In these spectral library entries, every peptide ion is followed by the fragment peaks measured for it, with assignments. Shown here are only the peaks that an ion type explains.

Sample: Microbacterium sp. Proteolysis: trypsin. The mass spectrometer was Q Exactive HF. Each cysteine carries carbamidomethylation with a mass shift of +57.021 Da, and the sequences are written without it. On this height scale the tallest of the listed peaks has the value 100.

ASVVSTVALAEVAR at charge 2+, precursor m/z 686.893
131.082 2 a2
141.066 3 b2-H2O
159.076 9 b2
159.113 2 internal SV-CO
171.149 13 internal VV-CO
175.119 14 y1
187.108 10 internal SV
199.144 5 internal VV
201.088 2 internal AE
201.124 2 internal TV
240.134 91 b3-H2O
246.156 6 y2
256.168 2 internal ALA
258.145 36 b3
268.166 2 internal SVV-H2O
286.175 2 internal SVV
300.155 2 internal AEV
314.171 2 internal LAE
329.218 10 a4
339.202 2 b4-H2O
345.223 11 y3
357.212 14 b4
444.247 2 b5
474.271 10 y4
527.284 3 b6-H2O
626.352 3 b7-H2O
658.388 26 y6
729.425 76 y7
929.541 34 y9
998.561 3 y10-H2O
1016.572 100 y10
1115.639 34 y11
Probability correct: 0.99

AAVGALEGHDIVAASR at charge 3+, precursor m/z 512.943
110.072 35 imm. H
112.087 6 imm. R-NH3
115.087 100 a2
129.066 4 internal GA
129.102 15 internal VG-CO
143.082 96 b2
143.118 29 internal AV-CO
157.097 30 internal VG
157.109 3 y1-H2O
157.133 13 internal AL-CO
158.092 12 y1-NH3
167.092 6 internal GH-CO
171.113 12 internal AV
175.119 60 y1
185.129 6 internal AL
195.087 13 internal GH
215.138 4 internal LE-CO
224.140 3 b3-H2O
228.135 34 internal AVG
229.116 3 internal DI
242.150 36 b3
243.133 6 internal LE
245.124 6 y2-NH3
253.092 4 internal HD
262.151 13 y2
271.176 4 a4
299.172 6 b4
310.115 6 internal GHD
316.161 3 y3-NH3
333.188 17 y3
371.191 4 internal GALE
404.226 44 y4
434.734 4 y8++
503.293 46 y5
584.312 5 y11++
616.378 36 y6
648.340 20 y13++
731.404 62 y7
868.465 32 y8
925.486 66 y9
1034.517 4 b11
1036.522 4 y10-H2O
1054.526 38 y10
Probability correct: 0.99